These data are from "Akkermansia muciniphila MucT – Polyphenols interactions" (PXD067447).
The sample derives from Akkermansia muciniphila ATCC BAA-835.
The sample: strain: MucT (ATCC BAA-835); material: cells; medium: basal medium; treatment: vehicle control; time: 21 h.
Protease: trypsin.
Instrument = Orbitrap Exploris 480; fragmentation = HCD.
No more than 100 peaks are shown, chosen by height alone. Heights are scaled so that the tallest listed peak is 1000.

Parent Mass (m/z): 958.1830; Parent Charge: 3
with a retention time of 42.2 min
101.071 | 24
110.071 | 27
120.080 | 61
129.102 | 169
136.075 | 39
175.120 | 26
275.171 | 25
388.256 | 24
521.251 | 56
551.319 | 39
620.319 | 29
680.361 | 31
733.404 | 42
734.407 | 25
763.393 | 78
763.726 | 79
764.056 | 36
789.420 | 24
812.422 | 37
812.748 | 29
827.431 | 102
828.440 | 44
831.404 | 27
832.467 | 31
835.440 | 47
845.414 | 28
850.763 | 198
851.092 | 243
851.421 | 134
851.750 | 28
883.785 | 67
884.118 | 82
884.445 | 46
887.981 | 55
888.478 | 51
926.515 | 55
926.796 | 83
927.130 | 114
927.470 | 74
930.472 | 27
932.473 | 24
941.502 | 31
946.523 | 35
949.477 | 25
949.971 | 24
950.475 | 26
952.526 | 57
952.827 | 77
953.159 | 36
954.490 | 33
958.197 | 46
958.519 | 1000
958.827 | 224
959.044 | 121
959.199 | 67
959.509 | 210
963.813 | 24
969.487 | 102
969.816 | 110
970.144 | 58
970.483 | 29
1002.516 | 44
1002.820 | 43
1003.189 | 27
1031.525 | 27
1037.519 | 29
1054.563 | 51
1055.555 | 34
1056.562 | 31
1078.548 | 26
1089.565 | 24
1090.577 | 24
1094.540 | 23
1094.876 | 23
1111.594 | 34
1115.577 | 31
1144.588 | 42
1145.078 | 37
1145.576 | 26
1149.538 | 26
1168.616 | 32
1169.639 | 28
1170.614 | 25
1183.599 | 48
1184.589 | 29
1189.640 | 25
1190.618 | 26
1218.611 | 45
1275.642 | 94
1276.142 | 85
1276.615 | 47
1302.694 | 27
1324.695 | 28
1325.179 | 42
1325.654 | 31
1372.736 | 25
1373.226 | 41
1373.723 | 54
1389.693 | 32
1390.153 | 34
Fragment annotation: 175.120 -> y1, 521.251 -> y5, 620.319 -> y6, 733.404 -> y7, 832.467 -> y8, 1189.640 -> y11, 1302.694 -> y12, 1168.616 -> b12, 734.407 -> y7+i
Likeliest peptide: KPVLDCIAASGLKTGDIDELVLVGGMTR with an M+1 precursor
Estimated confidence: 0.90
Modified residues: none
Formula: C124H215N33O40S2
Calculated mass: 2870.5246 Da
Cleavages seen: 8 of 27
Species: Akkermansia muciniphila
Measured neutral mass: 2871.527 Da (M+1 peak)
Order not fixed by the main ion series: K1-L12, K13-D16, D18-L20, G24-T27